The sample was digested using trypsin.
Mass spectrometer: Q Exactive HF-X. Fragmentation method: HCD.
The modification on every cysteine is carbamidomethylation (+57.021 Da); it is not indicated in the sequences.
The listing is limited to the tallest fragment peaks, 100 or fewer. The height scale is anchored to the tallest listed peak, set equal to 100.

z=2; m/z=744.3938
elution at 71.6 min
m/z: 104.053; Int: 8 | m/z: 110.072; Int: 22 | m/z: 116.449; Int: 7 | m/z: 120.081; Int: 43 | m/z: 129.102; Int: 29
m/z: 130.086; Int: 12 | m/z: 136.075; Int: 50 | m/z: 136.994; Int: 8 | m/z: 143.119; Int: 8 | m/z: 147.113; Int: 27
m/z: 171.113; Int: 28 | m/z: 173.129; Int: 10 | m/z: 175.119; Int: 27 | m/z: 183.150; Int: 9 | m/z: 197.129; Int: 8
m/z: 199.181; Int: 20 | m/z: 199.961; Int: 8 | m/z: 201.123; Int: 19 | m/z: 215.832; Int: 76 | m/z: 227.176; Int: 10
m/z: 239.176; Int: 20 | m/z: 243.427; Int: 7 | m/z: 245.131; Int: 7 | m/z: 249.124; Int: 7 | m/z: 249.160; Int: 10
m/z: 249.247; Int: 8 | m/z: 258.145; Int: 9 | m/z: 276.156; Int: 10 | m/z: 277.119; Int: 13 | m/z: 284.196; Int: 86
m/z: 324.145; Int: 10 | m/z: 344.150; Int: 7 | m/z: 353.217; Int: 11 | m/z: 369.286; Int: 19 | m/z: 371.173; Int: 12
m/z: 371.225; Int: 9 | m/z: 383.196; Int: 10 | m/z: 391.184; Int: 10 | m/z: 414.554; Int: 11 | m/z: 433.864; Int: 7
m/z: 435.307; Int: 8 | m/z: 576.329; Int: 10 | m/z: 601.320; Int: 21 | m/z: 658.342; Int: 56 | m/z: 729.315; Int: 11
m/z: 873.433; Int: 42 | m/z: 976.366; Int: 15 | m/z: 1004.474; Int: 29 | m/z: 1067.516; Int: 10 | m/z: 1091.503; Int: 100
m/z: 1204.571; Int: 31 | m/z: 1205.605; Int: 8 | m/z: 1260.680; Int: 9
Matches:
* IGLISMSQGPLDEK - 99%
Chemical formula: C64H110N16O22S
Precursor error: +2.0 ppm
Share of listed intensity explained: 51%
Bond coverage: 10 of 13
Measured neutral mass: 1486.773 Da
Residues whose order the peaks leave open: I1-G2, S7-Q8, P10-L11
Ions assigned: 1091.503 = y10; 284.196 = b3; 658.342 = y6; 873.433 = y8; 1004.474 = y9; 129.102 = y1-H2O; 171.113 = b2; 147.113 = y1; 601.320 = y5; 199.181 = int. LI-CO; 201.123 = int. IS; 130.086 = y1-NH3; 383.196 = int. GPLD; 276.156 = y2; 227.176 = int. LI; 173.129 = int. IS-CO; 391.184 = y3; 258.145 = y2-H2O; 143.119 = a2; 104.053 = imm. M